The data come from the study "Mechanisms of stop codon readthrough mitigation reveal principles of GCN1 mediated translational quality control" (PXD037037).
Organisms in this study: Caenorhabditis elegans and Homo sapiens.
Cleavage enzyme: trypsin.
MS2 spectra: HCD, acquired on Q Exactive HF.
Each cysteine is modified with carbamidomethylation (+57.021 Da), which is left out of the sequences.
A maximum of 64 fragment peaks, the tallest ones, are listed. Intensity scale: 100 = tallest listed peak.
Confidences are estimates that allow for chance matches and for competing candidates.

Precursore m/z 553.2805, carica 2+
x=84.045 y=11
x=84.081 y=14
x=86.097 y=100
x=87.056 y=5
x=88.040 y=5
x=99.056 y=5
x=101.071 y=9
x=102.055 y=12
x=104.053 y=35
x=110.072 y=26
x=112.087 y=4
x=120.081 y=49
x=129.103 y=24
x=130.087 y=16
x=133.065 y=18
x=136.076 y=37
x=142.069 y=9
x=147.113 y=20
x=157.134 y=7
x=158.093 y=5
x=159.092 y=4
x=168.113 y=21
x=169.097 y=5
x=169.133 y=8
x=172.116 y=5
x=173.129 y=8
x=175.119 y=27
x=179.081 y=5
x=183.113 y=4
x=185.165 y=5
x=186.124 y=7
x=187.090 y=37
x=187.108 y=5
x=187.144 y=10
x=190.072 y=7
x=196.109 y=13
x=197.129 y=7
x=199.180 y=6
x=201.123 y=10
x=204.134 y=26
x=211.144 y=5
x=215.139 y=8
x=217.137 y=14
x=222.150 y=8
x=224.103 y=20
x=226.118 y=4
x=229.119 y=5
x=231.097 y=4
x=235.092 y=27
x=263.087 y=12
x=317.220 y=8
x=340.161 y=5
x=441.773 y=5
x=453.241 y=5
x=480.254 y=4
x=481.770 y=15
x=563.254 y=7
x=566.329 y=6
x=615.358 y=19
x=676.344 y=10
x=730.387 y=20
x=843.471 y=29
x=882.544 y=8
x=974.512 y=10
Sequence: MMLDNNLVR
Est. probability: 0.99
PTMs: none; Chemical formula: C45H80N14O14S2; Monoisotopic mass: 1104.5420 Da; Precursor mass error: +4.0 ppm; Intensity explained: 34%; Bonds covered: 5 of 8; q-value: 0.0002; Organism: Caenorhabditis elegans; Neutral mass: 1104.546 Da; Stretches of unproven order: N5-V8
Matched peaks: imm L/I = 86.097, imm N = 87.056, imm D = 88.040, imm M = 104.053, imm R-NH3 = 112.087, y1-NH3 = 158.093, y1 = 175.119, a2 = 235.092, b2 = 263.087, y5 = 615.358, y6 = 730.387, y7 = 843.471, y8 = 974.512